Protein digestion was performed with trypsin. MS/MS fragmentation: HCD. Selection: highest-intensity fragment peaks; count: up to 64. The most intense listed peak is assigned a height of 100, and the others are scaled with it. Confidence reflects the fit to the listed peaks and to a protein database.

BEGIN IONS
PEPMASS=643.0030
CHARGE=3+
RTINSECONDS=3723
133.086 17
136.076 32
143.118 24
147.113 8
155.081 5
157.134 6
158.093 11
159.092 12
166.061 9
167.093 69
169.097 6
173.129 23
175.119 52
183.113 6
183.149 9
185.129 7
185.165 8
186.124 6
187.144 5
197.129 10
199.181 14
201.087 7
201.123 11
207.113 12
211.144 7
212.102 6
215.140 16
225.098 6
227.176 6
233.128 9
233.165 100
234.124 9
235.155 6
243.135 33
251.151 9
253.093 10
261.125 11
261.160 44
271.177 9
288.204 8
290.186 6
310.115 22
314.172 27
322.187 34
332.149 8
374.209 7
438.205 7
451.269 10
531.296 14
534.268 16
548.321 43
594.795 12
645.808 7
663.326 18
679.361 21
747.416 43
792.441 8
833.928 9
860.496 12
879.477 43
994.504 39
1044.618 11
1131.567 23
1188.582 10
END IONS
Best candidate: LFLLDHH(+57.02)DSIMPYLR (confidence 0.75); LFLLDH(+57.02)HDSIMPYLR (confidence 0.10); something else (confidence 0.15)
Positional isomers that this scan does not fully resolve.
Neutral mass: 1925.987 Da
Annotation (first sequence): 136.076 = imm. Y, 158.093 = y1-NH3, 173.129 = internal SI-CO, 175.119 = y1, 183.113 = internal SI-H2O, 199.181 = internal LL-CO, 201.123 = internal SI, 225.098 = internal DH-CO, 227.176 = internal LL, 233.128 = internal PY-CO, 233.165 = a2, 253.093 = internal DH, 261.125 = internal PY, 261.160 = b2, 271.177 = y2-NH3, 288.204 = y2, 310.115 = internal H(+57.02)D, 332.149 = internal HH(+57.02), 374.209 = internal PYL, 451.269 = y3, 531.296 = y4-NH3, 548.321 = y4, 594.795 = y9^2, 663.326 = y10^2, 679.361 = y5, 792.441 = y6, 833.928 = y13^2, 879.477 = y7, 994.504 = y8, 1188.582 = y9